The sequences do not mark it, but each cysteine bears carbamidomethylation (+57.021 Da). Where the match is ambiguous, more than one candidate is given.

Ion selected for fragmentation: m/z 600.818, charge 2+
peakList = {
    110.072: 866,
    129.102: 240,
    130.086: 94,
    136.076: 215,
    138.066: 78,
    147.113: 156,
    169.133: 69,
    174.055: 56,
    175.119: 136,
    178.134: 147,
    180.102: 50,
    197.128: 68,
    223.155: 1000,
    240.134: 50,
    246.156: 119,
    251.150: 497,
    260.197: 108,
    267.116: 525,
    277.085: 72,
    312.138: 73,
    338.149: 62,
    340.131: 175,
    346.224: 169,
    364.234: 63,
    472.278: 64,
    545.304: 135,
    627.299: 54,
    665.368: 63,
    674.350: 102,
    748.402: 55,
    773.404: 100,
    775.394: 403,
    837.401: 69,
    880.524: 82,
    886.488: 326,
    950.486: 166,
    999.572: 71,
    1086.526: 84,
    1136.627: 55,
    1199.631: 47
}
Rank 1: HIITAEM(ox)EIK
Confidence: near certain
Alternative assignments: none in contention
Elemental formula: C52H89N13O17S
Calculated mass: 1199.6220 Da
Bonds covered: 5 of 9
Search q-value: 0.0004
Termini: one end was not made by the enzyme
Order not fixed by the main ion series: H1-I2, T4-E6, M7-E8
Annotated peaks: 110.072 (immonium H), 129.102 (y1-H2O), 130.086 (y1-NH3), 147.113 (y1), 223.155 (a2), 251.150 (b2), 260.197 (y2), 277.085 (int EM(ox)), 346.224 (b3-H2O), 364.234 (b3), 472.278 (y4-CH4SO), 665.368 (b6), 748.402 (b7-CH4SO), 773.404 (y7-CH4SO), 837.401 (y7), 886.488 (y8-CH4SO), 950.486 (y8), 999.572 (y9-CH4SO)

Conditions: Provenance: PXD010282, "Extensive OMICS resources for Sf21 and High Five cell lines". Species listed for the study: Spodoptera frugiperda and Trichoplusia ni. Recorded for this sample: strain: Sf21; material: cells; extract: tryptic peptides, high pH reversed-phase prefractionated; method: MaxQuant Andromeda peak list, HCD FTMS. The peptides come from proteins digested with trypsin. Processing: isotope clusters collapsed and converted to charge 1; other peaks left as measured.